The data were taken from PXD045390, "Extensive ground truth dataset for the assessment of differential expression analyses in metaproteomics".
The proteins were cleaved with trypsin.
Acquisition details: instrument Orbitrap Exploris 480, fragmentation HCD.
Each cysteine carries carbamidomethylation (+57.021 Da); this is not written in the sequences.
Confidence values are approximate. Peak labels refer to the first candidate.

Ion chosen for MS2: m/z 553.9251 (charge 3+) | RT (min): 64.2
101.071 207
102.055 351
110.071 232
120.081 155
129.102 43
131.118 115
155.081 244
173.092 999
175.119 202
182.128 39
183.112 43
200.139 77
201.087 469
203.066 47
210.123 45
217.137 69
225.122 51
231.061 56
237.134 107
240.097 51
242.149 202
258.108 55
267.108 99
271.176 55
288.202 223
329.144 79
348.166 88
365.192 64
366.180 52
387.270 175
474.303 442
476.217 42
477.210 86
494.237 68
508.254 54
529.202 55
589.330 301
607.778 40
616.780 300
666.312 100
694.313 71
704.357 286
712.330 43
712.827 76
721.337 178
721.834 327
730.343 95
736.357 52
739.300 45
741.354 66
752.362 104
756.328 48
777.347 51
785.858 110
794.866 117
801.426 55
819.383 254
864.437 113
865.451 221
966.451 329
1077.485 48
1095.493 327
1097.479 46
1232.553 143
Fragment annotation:
m/z 175.119: y1
m/z 288.202: y2
m/z 387.270: y3
m/z 474.303: y4
m/z 589.330: y5
m/z 704.357: y6
m/z 819.383: y7
m/z 966.451: y8
m/z 1095.493: y9
m/z 1232.553: y10
m/z 616.780: y10(2+)
m/z 666.312: y11(2+)
m/z 730.343: y12(2+)
m/z 794.866: y13(2+)
m/z 201.087: b2
m/z 329.144: b3
m/z 694.313: b6
m/z 271.176: y2-17
m/z 1077.485: y9-18
m/z 607.778: y10-18(2+)
m/z 721.337: y12-18(2+)
m/z 721.834: y12-17(2+)
m/z 785.858: y13-18(2+)
m/z 173.092: a2
m/z 203.066: int(DS)
m/z 231.061: int(DD)
m/z 237.134: int(VH)
m/z 240.097: int(EQ-18)
m/z 258.108: int(EQ)
m/z 267.108: int(HE)
m/z 365.192: int(QVH)
m/z 494.237: int(EQVH)
m/z 529.202: int(HEFD)
m/z 101.071: imm. Q
m/z 102.055: imm. E
m/z 110.071: imm. H
m/z 120.081: imm. F
Proposed sequence: AEQVHEFDDDSVLR
Confidence: 0.99
Other contenders: none in contention
Formula: C70H106N20O27; Calculated monoisotopic mass: 1658.7536 Da; Precursor error: -0.1 ppm; Explained intensity: 77%; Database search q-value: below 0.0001; Order not fixed by the main ion series: none